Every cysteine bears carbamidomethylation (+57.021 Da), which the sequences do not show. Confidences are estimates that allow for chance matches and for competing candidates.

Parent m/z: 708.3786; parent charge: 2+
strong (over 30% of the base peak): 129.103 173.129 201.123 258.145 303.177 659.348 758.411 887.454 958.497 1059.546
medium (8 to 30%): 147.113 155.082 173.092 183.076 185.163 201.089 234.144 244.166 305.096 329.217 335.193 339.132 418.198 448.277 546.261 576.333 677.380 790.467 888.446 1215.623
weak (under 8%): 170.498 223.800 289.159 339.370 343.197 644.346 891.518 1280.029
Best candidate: SLGVTAEVIQDAGR
Confidence in the match: 0.99
PTMs: none | Molecular formula: C59H102N18O22 | Calculated monoisotopic mass: 1414.7416 Da | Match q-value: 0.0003 | Taxon: Sordaria macrospora | Neutral mass: 1414.743 Da | Stretches of unproven order: S1-L2, A12-R14
Fragment assignments: 155.082 is internal TA-H2O, 173.092 is internal TA, 173.129 is a2, 201.123 is b2, 258.145 is b3, 303.177 is y3, 418.198 is y4, 546.261 is y5, 659.348 is y6, 758.411 is y7, 887.454 is y8, 958.497 is y9, 1059.546 is y10, 1215.623 is y12

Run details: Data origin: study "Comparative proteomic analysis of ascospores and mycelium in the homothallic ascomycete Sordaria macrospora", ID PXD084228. Source organism: Sordaria macrospora. The protease used was trypsin. Measured on Q Exactive HF (HCD).